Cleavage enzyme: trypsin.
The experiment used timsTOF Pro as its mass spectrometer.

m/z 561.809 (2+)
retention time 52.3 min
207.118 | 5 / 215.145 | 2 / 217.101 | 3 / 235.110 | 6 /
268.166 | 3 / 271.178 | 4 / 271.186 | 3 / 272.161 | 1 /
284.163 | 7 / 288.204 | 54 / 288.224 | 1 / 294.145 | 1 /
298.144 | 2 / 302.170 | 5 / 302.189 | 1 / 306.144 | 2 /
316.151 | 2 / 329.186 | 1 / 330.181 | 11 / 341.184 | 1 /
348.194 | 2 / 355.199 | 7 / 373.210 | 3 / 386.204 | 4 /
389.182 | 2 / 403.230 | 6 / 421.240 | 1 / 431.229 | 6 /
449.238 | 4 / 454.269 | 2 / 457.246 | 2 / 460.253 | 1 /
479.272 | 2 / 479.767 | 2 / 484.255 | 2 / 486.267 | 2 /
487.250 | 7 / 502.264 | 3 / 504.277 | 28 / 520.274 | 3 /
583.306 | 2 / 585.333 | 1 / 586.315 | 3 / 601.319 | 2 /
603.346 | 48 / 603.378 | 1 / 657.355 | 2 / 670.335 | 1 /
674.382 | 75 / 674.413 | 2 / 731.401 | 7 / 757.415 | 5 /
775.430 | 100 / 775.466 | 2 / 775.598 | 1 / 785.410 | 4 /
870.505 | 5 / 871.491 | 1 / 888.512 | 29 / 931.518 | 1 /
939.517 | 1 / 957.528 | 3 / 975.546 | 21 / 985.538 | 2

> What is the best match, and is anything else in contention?
FSLTAVTDLR, probability 0.99

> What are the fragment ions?
775.430 -> y7+ | 674.382 -> y6+ | 288.204 -> y2+ | 603.346 -> y5+ | 888.512 -> y8+ | 504.277 -> y4+ | 975.546 -> y9+ | 330.181 -> b3-H2O+ | 487.250 -> y4-NH3+ | 235.110 -> b2+ | 431.229 -> b4-H2O+ | 403.230 -> y3+ | 757.415 -> y7-H2O+ | 870.505 -> y8-H2O+ | 302.170 -> internal SLT | 386.204 -> y3-NH3+ | 271.178 -> y2-NH3+ | 449.238 -> b4+ | 217.101 -> b2-H2O+ | 957.528 -> y9-H2O+ | 373.210 -> internal SLTA | 586.315 -> y5-NH3+ | 502.264 -> b5-H2O+ | 520.274 -> b5+ | 348.194 -> b3+ | 657.355 -> y6-NH3+ | 316.151 -> internal VTD | 479.272 -> y9-H2O++ | 479.767 -> y9-NH3++ | 486.267 -> y4-H2O+ | 272.161 -> internal TAV | 329.186 -> y6-NH3++ | 585.333 -> y5-H2O+ | 871.491 -> y8-NH3+

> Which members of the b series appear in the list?
b2, b3, b4 and b5.

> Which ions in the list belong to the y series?
y2, y3, y4, y5, y6, y7, y8 and y9.

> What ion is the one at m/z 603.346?
The ion y5+ gives the peak at m/z 603.346; it corresponds to the last 5 residues (VTDLR), charge 1+.

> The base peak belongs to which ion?
m/z 775.430 = y7+; the last 7 residues (TAVTDLR), charge 1+.